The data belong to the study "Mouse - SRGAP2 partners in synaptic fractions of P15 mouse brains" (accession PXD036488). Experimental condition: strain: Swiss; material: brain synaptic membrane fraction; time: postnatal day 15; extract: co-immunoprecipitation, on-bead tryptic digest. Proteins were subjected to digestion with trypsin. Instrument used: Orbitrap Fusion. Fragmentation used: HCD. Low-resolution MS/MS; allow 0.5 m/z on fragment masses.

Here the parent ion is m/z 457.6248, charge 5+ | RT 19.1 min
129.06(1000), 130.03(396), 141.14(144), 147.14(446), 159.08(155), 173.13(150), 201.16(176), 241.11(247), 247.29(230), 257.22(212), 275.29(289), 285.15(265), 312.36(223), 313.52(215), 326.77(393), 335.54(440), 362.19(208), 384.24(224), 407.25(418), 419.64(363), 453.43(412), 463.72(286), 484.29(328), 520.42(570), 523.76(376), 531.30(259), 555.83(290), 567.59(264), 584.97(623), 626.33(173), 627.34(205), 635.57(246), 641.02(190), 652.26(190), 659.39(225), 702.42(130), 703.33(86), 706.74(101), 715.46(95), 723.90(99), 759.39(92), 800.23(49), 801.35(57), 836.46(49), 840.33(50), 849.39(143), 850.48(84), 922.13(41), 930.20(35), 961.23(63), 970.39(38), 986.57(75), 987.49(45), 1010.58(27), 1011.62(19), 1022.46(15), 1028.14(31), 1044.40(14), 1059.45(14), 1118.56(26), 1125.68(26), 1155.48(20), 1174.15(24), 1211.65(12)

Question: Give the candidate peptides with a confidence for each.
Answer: SHRGMTPAEAEMHFLENAKK (0.99)

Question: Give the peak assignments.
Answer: y1-H2O = 129.06, y1 = 147.14, b6++ = 335.54, b8++ = 419.64, b9++ = 484.29, y2 = 275.29, b5++ = 285.15, y17+++ = 635.57, y11++ = 659.39, b7++ = 384.24, y2-H2O = 257.22, b6-H2O = 652.26, y7 = 849.39, y6 = 702.42, y12++ = 723.90, y13++ = 759.39, y7 isotope = 850.48, y8 = 986.57, y8 isotope = 987.49, b17++ = 970.39

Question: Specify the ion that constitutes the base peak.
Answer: The signal at m/z 129.06 corresponds to y1-H2O, namely the last residue (K), charge 1+ after loss of water.

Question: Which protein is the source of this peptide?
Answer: Band 4.1-like protein 3 (Epb41l3, Q9WV92), residues 281 to 300 (not unique: other genes encoding it, 1).